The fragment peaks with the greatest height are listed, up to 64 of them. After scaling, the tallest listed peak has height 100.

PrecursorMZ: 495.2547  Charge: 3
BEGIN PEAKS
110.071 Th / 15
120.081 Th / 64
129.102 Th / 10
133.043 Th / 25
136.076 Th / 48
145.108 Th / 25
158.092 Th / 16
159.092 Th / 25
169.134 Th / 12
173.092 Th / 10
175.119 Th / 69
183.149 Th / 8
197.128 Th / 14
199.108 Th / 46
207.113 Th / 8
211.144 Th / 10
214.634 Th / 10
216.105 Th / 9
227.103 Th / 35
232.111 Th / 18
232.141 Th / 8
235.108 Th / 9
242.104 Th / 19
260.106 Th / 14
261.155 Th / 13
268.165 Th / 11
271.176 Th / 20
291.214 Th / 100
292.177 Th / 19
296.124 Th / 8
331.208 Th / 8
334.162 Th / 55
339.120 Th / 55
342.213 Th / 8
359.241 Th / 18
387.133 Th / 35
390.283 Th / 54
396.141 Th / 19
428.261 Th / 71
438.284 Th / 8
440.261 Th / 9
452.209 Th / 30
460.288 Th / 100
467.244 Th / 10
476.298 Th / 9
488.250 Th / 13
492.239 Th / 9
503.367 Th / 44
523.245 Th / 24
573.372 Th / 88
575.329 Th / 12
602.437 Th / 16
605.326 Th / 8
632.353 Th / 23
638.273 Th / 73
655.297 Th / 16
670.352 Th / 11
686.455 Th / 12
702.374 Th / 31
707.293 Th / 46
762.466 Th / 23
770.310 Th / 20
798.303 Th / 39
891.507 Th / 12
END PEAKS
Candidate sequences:
#1 [iTRAQ4plex]-FC[Carbamidomethyl]ADC[Carbamidomethyl]IITALR | 99%
Modified residues: an iTRAQ 4-plex tag on the N-terminus, carbamidomethylation on C2 and carbamidomethylation on C5; Elemental formula: C61[13C]3H106N17[15N]O18S2; Monoisotopic mass: 1482.7445 Da; Mass error: -1.5 ppm; Explained intensity: 39%; Backbone bonds with an ion: 9 of 10; Source protein: E3 ubiquitin-protein ligase RING2 (Rnf2, Q9CQJ4); Residues: 71-81
Annotated peaks:
BEGIN PEAKS
110.071 Th / 15 (n/a)
120.081 Th / 64 (Imm-F)
129.102 Th / 10 (n/a)
133.043 Th / 25 (Imm-C(cam))
136.076 Th / 48 (n/a)
145.108 Th / 25 (tag ion)
158.092 Th / 16 (y1-NH3)
159.092 Th / 25 (n/a)
169.134 Th / 12 (n/a)
173.092 Th / 10 (n/a)
175.119 Th / 69 (y1)
183.149 Th / 8 (n/a)
197.128 Th / 14 (n/a)
199.108 Th / 46 (n/a)
207.113 Th / 8 (n/a)
211.144 Th / 10 (n/a)
214.634 Th / 10 (n/a)
216.105 Th / 9 (n/a)
227.103 Th / 35 (n/a)
232.111 Th / 18 (n/a)
232.141 Th / 8 (n/a)
235.108 Th / 9 (n/a)
242.104 Th / 19 (n/a)
260.106 Th / 14 (n/a)
261.155 Th / 13 (n/a)
268.165 Th / 11 (n/a)
271.176 Th / 20 (y2-NH3)
291.214 Th / 100 (n/a)
292.177 Th / 19 (b1)
296.124 Th / 8 (n/a)
331.208 Th / 8 (n/a)
334.162 Th / 55 (n/a)
339.120 Th / 55 (n/a)
342.213 Th / 8 (y3-NH3)
359.241 Th / 18 (y3)
387.133 Th / 35 (n/a)
390.283 Th / 54 (n/a)
396.141 Th / 19 (n/a)
428.261 Th / 71 (n/a)
438.284 Th / 8 (n/a)
440.261 Th / 9 (n/a)
452.209 Th / 30 (b2)
460.288 Th / 100 (y4)
467.244 Th / 10 (n/a)
476.298 Th / 9 (n/a)
488.250 Th / 13 (internal C[Carbamidomethyl]IIT)
492.239 Th / 9 (n/a)
503.367 Th / 44 (n/a)
523.245 Th / 24 (b3)
573.372 Th / 88 (y5)
575.329 Th / 12 (n/a)
602.437 Th / 16 (n/a)
605.326 Th / 8 (n/a)
632.353 Th / 23 (n/a)
638.273 Th / 73 (b4)
655.297 Th / 16 (n/a)
670.352 Th / 11 (n/a)
686.455 Th / 12 (y6)
702.374 Th / 31 (n/a)
707.293 Th / 46 (n/a)
762.466 Th / 23 (n/a)
770.310 Th / 20 (a5)
798.303 Th / 39 (b5)
891.507 Th / 12 (n/a)
END PEAKS

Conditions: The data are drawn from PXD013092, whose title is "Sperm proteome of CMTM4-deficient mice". The sample was obtained from Mus musculus. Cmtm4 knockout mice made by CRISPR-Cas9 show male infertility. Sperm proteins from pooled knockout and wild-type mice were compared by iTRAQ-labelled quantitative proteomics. Proteins were cut into peptides with trypsin. Which instrument? Q Exactive.